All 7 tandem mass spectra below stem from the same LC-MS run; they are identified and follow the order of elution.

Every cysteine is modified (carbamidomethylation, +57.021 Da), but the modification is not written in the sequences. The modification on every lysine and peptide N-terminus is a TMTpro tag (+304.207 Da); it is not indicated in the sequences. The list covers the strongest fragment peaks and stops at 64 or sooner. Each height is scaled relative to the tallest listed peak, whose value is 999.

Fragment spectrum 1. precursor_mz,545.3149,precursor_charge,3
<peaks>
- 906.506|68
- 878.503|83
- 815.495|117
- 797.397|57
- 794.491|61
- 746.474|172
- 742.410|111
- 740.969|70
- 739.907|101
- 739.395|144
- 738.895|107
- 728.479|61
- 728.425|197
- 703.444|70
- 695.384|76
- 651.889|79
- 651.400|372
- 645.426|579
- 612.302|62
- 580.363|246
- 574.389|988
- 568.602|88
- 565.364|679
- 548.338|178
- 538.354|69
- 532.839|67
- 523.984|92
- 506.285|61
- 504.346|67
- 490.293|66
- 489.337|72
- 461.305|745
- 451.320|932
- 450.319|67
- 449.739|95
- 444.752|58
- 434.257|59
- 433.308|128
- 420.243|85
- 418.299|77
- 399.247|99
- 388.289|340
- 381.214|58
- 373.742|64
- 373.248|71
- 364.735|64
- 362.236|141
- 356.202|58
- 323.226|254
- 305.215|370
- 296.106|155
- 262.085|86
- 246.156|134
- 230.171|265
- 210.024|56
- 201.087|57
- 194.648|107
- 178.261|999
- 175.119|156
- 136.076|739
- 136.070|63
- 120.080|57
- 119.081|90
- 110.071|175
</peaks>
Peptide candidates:
1. GVLATCYNK: 0.99
Residues the ladder does not order: none
Identified fragments:
451.320	y1 +K
565.364	y2 +N
728.425	y3 +Y
362.236	b1 +G
461.305	b2 +V
574.389	b3 +L
645.426	b4 +A
746.474	b5 +T
906.506	b6 +C
548.338	y2-NH3
356.202	y3-NH3^2+
433.308	a2
878.503	a6
262.085	internal TC
136.076	immonium Y
305.215	intact tag

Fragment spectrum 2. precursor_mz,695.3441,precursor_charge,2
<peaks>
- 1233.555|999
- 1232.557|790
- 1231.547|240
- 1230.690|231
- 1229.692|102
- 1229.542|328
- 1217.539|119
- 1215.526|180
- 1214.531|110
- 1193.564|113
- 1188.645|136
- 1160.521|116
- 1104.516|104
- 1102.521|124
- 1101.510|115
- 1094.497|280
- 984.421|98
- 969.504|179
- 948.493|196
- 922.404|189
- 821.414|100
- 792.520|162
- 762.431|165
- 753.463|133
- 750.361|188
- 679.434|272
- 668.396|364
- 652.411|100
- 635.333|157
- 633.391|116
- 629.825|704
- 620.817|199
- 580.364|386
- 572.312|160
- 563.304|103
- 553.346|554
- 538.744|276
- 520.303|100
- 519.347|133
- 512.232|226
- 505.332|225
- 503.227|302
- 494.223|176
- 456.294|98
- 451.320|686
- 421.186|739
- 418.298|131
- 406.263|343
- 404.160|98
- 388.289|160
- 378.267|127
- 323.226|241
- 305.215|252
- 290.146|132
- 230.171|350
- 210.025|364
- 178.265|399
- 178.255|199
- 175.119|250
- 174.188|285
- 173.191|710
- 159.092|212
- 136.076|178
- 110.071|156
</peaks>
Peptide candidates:
1. TVYWDRDM: 0.99
Residues the ladder does not order: W4-D5
Identified fragments:
421.186	y3 +RDM
984.421	y7
406.263	b1 +T
505.332	b2 +V
668.396	b3 +Y
969.504	b5 +WD
563.304	b6^2+ +R
620.817	b7^2+ +D
404.160	y3-NH3
378.267	a1
136.076	immonium Y
159.092	immonium W
305.215	intact tag

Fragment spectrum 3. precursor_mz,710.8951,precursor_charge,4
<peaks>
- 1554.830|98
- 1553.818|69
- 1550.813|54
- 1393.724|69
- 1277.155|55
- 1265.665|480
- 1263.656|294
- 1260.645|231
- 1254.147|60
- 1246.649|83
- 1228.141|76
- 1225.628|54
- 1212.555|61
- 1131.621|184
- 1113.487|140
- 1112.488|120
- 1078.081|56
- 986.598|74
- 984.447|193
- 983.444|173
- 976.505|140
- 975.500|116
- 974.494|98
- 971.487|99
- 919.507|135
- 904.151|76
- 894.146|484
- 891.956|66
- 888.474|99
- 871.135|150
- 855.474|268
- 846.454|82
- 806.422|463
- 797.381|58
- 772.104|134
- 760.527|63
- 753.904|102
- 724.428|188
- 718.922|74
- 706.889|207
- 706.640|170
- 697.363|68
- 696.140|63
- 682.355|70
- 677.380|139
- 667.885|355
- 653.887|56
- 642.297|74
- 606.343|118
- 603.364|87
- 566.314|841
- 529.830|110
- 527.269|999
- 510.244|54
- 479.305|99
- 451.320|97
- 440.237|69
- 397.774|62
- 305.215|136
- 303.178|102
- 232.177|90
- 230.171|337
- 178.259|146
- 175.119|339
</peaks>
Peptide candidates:
1. GKYTFEIFDGKDSHQR: 0.99
Residues the ladder does not order: G1-K2, G10-K11
Identified fragments:
175.119	y1 +R
303.178	y2 +Q
440.237	y3 +H
527.269	y4 +S
642.297	y5 +D
1131.621	y7 +GK
566.314	y7^2+
1246.649	y8 +D
1393.724	y9 +F
697.363	y9^2+
753.904	y10^2+ +I
891.956	y12^2+ +FE
397.774	b2^2+ +GK
479.305	b3^2+ +Y
529.830	b4^2+ +T
603.364	b5^2+ +F
667.885	b6^2+ +E
724.428	b7^2+ +I
855.474	b9^2+ +FD
772.104	b12^3+ +GKD
510.244	y4-NH3
706.640	precursor-NH3^4+
305.215	intact tag
706.889	precursor-NH3^4+ isotope

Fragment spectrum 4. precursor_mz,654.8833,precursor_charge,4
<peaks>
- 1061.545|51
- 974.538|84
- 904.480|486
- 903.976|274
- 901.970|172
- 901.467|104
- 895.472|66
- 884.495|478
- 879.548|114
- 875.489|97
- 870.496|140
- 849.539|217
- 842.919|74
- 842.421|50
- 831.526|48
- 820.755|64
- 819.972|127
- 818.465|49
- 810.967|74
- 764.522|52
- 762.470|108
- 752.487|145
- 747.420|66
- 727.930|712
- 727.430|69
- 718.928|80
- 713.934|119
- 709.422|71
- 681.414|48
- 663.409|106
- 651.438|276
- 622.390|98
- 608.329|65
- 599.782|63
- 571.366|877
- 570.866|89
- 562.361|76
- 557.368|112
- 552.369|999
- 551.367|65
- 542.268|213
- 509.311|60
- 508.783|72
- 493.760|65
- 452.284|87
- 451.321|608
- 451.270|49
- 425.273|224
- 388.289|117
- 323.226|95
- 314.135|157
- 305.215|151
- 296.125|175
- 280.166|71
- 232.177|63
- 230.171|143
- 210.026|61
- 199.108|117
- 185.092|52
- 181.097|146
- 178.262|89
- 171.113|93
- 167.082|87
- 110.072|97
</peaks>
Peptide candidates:
1. FGLSKPSEPSEPTVTK: 0.99
Residues the ladder does not order: P6-S7, P9-S10
Identified fragments:
451.321	y1 +K
552.369	y2 +T
651.438	y3 +V
752.487	y4 +T
849.539	y5 +P
425.273	y5^2+
452.284	b1 +F
509.311	b2 +G
622.390	b3 +L
709.422	b4 +S
571.366	b5^2+ +K
663.409	b7^2+ +PS
727.930	b8^2+ +E
819.972	b10^2+ +PS
884.495	b11^2+ +E
831.526	y5-H2O
562.361	b5-H2O^2+
718.928	b8-H2O^2+
810.967	b10-H2O^2+
875.489	b11-H2O^2+
974.538	b13-H2O^2+
167.082	internal PS-H2O
171.113	internal GL
181.097	internal PT-H2O
185.092	internal PS
199.108	internal PT
296.125	internal PSE-H2O
314.135	internal PSE
305.215	intact tag

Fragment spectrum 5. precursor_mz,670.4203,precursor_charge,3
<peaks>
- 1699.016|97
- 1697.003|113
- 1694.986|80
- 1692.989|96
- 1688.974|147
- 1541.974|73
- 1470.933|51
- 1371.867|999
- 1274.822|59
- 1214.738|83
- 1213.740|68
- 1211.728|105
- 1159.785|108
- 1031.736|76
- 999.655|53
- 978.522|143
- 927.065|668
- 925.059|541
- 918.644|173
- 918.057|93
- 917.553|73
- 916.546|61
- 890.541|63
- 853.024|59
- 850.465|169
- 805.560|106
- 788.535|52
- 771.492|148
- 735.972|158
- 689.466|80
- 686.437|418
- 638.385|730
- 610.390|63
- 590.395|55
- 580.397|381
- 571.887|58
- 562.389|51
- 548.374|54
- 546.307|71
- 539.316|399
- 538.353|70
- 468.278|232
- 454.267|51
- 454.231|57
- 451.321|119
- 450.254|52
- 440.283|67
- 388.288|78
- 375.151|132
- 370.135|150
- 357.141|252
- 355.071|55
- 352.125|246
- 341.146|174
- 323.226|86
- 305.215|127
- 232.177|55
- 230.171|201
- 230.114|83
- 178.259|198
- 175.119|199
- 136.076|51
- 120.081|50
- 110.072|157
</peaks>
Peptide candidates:
1. YAVPDQILVVKR: 0.99
Residues the ladder does not order: V9-K11
Identified fragments:
175.119	y1 +R
805.560	y4 +VVK
918.644	y5 +L
1031.736	y6 +I
1159.785	y7 +Q
580.397	y7^2+
1274.822	y8 +D
1371.867	y9 +P
686.437	y9^2+
1470.933	y10 +V
735.972	y10^2+
1541.974	y11 +A
771.492	y11^2+
468.278	b1 +Y
539.316	b2 +A
638.385	b3 +V
850.465	b5 +PD
978.522	b6 +Q
590.395	y2-NH3
689.466	y3-NH3
788.535	y4-NH3
571.887	y7-NH3^2+
440.283	a1
610.390	a3
341.146	internal PDQ
454.231	internal PDQI
136.076	immonium Y
305.215	intact tag

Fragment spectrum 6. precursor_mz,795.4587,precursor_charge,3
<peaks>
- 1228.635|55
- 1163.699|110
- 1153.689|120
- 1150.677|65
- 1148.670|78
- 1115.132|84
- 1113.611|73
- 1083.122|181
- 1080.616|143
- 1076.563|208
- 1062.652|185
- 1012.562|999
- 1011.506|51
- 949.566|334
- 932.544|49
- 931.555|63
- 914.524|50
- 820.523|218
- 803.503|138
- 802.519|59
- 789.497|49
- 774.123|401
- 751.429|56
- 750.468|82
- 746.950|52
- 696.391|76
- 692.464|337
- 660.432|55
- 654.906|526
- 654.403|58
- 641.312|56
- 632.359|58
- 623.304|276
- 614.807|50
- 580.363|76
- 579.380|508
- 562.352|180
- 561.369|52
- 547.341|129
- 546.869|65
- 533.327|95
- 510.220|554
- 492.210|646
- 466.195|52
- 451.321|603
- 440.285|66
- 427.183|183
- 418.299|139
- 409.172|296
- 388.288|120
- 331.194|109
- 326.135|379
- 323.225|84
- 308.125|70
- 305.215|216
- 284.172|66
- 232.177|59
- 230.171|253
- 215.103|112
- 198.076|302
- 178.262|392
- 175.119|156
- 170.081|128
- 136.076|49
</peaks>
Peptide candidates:
1. LEIKTDPSIM(ox)GGMIVR: 0.85
Residues the ladder does not order: T5-D6, P7-S8, G11-V15
Identified fragments:
175.119	y1 +R
632.359	y6
1076.563	y10
418.299	b1 +L
547.341	b2 +E
660.432	b3 +I
546.869	b4^2+ +K
654.906	b6^2+ +TD
746.950	b8^2+ +PS
803.503	b9^2+ +I
1012.562	y10-CH4SO
1228.635	y12-CH4SO
774.123	precursor-CH4SO^3+
305.215	intact tag

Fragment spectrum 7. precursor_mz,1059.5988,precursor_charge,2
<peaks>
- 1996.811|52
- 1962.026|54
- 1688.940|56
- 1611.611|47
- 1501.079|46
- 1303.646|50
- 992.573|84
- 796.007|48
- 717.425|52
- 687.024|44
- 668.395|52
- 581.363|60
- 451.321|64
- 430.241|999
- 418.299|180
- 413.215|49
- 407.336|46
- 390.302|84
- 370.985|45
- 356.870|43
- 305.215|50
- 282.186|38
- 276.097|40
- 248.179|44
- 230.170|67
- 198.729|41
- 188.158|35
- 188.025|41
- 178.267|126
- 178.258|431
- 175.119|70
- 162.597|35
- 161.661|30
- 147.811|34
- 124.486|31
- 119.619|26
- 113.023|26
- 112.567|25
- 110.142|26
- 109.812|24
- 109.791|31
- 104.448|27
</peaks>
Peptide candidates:
1. LYSGPGIVGNVLVDPSAR: 0.90
Residues the ladder does not order: G4-I7, V8-D14, P15-A17
Identified fragments:
175.119	y1 +R
430.241	y4 +PSA
418.299	b1 +L
581.363	b2 +Y
668.395	b3 +S
992.573	b7
1688.940	b14
413.215	y4-NH3
390.302	a1
305.215	intact tag

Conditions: The sample analysed here came from Mus musculus. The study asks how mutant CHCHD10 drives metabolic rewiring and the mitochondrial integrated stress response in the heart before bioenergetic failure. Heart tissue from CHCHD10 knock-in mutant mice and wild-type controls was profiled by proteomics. Experimental condition: material: heart. Digestion: trypsin. Peptides were fragmented with HCD and the spectra were recorded on Orbitrap Fusion Lumos.